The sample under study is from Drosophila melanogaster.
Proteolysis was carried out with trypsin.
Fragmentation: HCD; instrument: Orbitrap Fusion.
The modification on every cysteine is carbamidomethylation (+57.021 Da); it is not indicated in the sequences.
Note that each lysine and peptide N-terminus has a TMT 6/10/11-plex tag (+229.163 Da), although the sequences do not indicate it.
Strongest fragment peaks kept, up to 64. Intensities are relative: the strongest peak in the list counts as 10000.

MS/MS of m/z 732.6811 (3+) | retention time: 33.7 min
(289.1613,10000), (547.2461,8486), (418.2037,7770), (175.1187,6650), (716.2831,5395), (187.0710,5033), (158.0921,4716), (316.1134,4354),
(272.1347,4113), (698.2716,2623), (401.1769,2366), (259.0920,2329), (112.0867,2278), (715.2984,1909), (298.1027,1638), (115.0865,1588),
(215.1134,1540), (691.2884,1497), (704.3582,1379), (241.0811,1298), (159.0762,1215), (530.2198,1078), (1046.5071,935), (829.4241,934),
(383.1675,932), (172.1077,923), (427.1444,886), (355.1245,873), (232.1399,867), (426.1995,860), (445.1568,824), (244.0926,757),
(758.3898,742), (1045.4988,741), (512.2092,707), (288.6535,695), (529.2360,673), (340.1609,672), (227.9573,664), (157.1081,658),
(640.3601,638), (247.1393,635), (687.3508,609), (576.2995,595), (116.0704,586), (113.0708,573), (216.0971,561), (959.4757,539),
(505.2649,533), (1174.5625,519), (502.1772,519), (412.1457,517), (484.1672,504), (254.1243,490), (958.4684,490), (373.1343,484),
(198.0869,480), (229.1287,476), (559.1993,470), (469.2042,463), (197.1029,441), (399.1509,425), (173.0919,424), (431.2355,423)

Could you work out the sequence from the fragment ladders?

With a charge of 3+, the precursor at m/z 732.6811 amounts to 2195.021 Da as a neutral molecule.

y series read C-terminus first; origin at water plus a proton (19.018):
y1 175.1187: +156.1009 = R
y3 431.2355: +256.1168 = maybe Q + Q
y5 687.3508: +256.1153 = maybe Q + Q
y6 758.3898: +71.0390 = A
y7 829.4241: +71.0343 = A
y8 958.4684: +129.0443 = E
y9 1045.4988: +87.0304 = S
End of the y ladder to MH+: 1150.53 = a gap of unknown composition

With a proton (1.007) as the starting point, the b ladder from the N-terminus reads:
b2 505.2649: +504.2576 = possibly M(+15.99) + Q, after taking off the terminal +229.16 (order not shown)
b3 576.2995: +71.0346 = A
b4 704.3582: +128.0587 = Q

b 704.3582 plus y 1045.4988 differs from the neutral mass plus two protons by 447.18 = a gap of unknown composition

These singly charged ions give only part of the sequence: [504.2576 Da]AQ[447.18 Da]SEAA[256.1153 Da][256.1168 Da]R.

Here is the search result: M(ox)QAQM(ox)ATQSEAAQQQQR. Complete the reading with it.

Gap 504.2576 -> (tmt)-M(ox)Q (504.257)
Gap 447.18 -> M(ox)ATQ (447.179)
Gap 256.1153 -> QQ (256.117)
Gap 256.1168 -> QQ (256.117)
Whole peptide: calculated 2195.026 Da, measured 2195.021.

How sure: secure, 99%
Fragment matches: immonium R-NH3 at 112.0867; y1-H2O at 157.1081; y1-NH3 at 158.0921; y1 at 175.1187; y3 at 431.2355; b2 at 505.2649; b3 at 576.2995; b4-CH4SO at 640.3601; y5 at 687.3508; b4 at 704.3582; y6 at 758.3898; y7 at 829.4241; y8 at 958.4684; b7-CH4SO at 959.4757; y9 at 1045.4988; y9 13C at 1046.5071; b9-CH4SO at 1174.5625